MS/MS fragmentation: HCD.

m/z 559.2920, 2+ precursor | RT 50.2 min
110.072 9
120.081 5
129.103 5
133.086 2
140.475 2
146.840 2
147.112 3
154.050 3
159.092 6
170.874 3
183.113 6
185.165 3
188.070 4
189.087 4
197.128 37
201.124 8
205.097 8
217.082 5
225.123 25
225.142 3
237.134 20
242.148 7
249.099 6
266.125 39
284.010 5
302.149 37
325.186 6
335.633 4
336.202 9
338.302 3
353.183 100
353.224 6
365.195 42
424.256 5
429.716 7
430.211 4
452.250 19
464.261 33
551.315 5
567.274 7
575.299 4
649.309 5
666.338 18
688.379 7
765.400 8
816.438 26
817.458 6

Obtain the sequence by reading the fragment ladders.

A neutral mass of 1116.569 Da follows from the precursor at m/z 559.2920 with charge 2+.

Reading the y ions from the C-terminus, with water plus a proton (19.018) as the start:
y1 205.097: +186.079 = W
y2 302.149: +97.052 = P
y3 430.211: +128.062 = Q
y4 567.274: +137.063 = H
y5 666.338: +99.064 = V
y6 765.400: +99.062 = V
Delta mass, final y ion to intact peptide (MH+): 352.18 = a gap, left open

b ladder from the N-terminus, baseline proton = 1.007:
b ion 225.123: +224.116 = a gap, left open
b ion 353.183: +128.060 = Q
b ion 452.250: +99.067 = V
b ion 551.315: +99.065 = V
b ion 688.379: +137.064 = H
b ion 816.438: +128.059 = Q
The last b ion falls 283.13 short of MH+ minus water, which corresponds to possibly P + W

Reading, N- to C-terminus: (224.116 Da)QVVHQPW (unresolved stretches are given as masses).

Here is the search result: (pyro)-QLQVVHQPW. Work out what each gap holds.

(pyro)-QL weighs 224.116, for the gap of 224.116.
Its calculated mass is 1116.572 Da, and the precursor gives 1116.569.

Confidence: 99%
Ion assignments: 353.183: b3, 365.195: int. VHQ, 266.125: int. HQ, 302.149: y2, 197.128: a2, 464.261: int. QVVH, 816.438: b7, 225.123: b2, 237.134: int. VH, 452.250: b4, 666.338: y5, 110.072: H immonium, 336.202: int. VVH, 205.097: y1, 765.400: y6, 688.379: b6, 567.274: y4, 242.148: int. LQ, 159.092: W immonium, 325.186: a3, 424.256: a4, 649.309: y5-17, 551.315: b5, 430.211: y3